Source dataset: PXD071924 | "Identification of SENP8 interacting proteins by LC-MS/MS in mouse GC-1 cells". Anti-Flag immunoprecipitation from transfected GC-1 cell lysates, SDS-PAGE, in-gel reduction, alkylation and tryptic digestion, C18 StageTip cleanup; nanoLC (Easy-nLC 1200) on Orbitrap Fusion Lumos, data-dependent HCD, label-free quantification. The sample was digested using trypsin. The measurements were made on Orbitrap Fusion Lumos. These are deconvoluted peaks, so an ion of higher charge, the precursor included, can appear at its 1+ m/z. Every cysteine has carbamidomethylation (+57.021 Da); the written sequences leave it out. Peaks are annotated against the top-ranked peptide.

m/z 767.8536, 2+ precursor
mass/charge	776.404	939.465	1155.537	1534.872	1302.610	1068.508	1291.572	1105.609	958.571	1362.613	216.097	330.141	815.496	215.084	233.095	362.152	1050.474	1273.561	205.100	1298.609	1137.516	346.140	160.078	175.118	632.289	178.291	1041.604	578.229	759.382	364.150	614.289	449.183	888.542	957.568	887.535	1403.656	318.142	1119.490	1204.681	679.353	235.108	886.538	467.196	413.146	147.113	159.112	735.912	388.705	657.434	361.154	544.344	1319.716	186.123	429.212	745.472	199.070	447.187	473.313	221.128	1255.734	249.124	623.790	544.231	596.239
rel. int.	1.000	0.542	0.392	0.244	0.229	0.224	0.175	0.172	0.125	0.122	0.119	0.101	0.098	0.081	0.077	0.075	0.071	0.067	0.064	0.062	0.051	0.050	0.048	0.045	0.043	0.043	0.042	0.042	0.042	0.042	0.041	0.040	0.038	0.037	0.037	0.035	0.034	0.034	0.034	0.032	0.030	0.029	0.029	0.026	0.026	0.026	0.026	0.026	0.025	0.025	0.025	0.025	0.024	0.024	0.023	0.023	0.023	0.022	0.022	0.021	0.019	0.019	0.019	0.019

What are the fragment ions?
175.118 -> y1 +R, 679.353 -> y5, 776.404 -> y6 +P, 388.705 -> y6 2+, 939.465 -> y7 +Y, 1068.508 -> y8 +E, 1155.537 -> y9 +S, 1302.610 -> y10 +F, 1403.656 -> y11 +T, 233.095 -> b2 +MT, 467.196 -> b4 +FS, 596.239 -> b5 +E, 759.382 -> y6-NH3, 215.084 -> b2-H2O, 362.152 -> b3-H2O, 449.183 -> b4-H2O, 578.229 -> b5-H2O, 205.100 -> a2, 221.128 -> internal TF-CO, 235.108 -> internal FS, 249.124 -> internal TF, 346.140 -> internal FSE-H2O, 364.150 -> internal FSE

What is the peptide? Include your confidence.
MTFSEYPYNNLR - 0.99

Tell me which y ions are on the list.
y1, y5, y6, y7, y8, y9, y10 and y11.